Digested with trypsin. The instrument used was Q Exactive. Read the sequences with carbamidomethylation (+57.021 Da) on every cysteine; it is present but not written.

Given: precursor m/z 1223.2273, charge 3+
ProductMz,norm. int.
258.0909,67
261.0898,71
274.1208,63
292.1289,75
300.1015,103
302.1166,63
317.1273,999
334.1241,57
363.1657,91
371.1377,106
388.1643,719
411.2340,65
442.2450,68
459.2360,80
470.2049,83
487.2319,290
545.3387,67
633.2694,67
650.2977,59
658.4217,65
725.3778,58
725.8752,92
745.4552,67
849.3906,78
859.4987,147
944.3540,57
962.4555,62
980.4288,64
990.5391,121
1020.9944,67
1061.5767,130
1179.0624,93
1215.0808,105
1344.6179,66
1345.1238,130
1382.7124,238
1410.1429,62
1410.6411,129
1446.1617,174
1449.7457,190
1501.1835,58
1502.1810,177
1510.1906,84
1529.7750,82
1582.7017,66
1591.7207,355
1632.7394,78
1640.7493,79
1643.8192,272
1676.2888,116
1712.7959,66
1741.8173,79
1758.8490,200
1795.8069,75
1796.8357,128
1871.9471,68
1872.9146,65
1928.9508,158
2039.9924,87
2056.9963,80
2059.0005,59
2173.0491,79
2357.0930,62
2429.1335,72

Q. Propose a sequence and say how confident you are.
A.
1) NMAAVYQAMMEAGQDQGIDNFGTYAMNSLRLEK - 0.99

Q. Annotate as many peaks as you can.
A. 317.1273 is b3, 388.1643 is b4, 487.2319 is b5, 1643.8192 is y14, 1382.7124 is y12, 1758.8490 is y15, 1928.9508 is y17, 859.4987 is y7, 1345.1238 is y24^2+ iso1, 1061.5767 is y9, 1410.6411 is y25^2+ iso1, 990.5391 is y8, 1676.2888 is y30^2+, 371.1377 is b4-NH3, 300.1015 is b3-NH3, 1179.0624 is y21^2+, 363.1657 is internal YQA, 2039.9924 is y18-NH3, 470.2049 is b5-NH3, 1529.7750 is y13, 2056.9963 is y18, 459.2360 is a5, 1640.7493 is y29^2+, 1741.8173 is y15-NH3, 849.3906 is b8, 292.1289 is internal YQ, 261.0898 is internal ME, 545.3387 is y4, 745.4552 is y6, 633.2694 is b6-NH3, 1344.6179 is y24^2+, 1582.7017 is y28-NH3^2+, 658.4217 is y5, 980.4288 is b9, 274.1208 is internal MAA, 1410.1429 is y25^2+, 650.2977 is b6, 1501.1835 is y27-NH3^2+, 334.1241 is internal AMM

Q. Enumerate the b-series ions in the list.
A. b3, b4, b5, b6, b8 and b9.

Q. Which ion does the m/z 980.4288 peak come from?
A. mz=980.4288; ion=b9; description=the first 9 residues (NMAAVYQAM), charge 1+